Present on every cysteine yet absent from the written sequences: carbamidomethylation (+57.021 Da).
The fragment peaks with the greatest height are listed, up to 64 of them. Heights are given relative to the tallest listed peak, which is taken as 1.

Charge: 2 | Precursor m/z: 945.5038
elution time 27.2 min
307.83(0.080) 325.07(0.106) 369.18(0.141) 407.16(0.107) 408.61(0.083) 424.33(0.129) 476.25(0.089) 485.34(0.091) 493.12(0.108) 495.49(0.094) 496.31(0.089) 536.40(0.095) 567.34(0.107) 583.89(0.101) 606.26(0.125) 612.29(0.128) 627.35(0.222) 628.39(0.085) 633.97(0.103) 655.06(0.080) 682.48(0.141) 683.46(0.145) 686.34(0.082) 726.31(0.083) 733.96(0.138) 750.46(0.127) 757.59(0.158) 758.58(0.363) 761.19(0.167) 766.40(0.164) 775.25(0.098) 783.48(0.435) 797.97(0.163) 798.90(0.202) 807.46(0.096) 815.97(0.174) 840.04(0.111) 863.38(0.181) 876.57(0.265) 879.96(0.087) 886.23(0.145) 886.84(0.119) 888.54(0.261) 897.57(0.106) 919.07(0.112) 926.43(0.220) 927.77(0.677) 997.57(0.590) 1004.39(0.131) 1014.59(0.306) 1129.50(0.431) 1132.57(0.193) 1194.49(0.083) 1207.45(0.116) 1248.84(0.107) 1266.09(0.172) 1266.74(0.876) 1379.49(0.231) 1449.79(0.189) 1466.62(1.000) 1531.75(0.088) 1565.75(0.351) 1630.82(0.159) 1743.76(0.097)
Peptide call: NPIVSIHDQGAGGNGNVLK
Est. probability: 0.99
Chemical formula: C80H132N26O27 | Calculated mass: 1888.9755 Da | Precursor mass error: +9.3 ppm | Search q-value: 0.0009 | Precursor neutral mass: 1888.993 Da | Stretches of unproven order: G10-A11, G12-N16
Ions assigned: 325.07 b3, 407.16 b4-NH3, 424.33 b4, 493.12 b5-H2O, 606.26 b6-H2O, 627.35 y6-NH3, 628.39 y6-NH3 isotope, 633.97 y13^2+, 683.46 y7-H2O, 733.96 y15^2+, 758.58 y8, 761.19 b7, 766.40 b16^2+, 783.48 y16^2+, 815.97 b17^2+, 840.04 y17^2+, 876.57 b8, 886.23 y10, 888.54 y18^2+, 997.57 y11-NH3, 1004.39 b9, 1014.59 y11, 1129.50 y12, 1132.57 b11, 1266.74 y13, 1379.49 y14, 1449.79 y15-NH3, 1466.62 y15, 1531.75 b16, 1565.75 y16, 1630.82 b17, 1743.76 b18

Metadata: Recorded for this sample: organism: Thraustochytrium sp; strain: ATCC 26185; material: cells; treatment: NaCl 0 g/L. The proteins underwent trypsin digestion. Method used for fragmentation: CID. Fragment masses are of low resolution, good to about 0.5 m/z.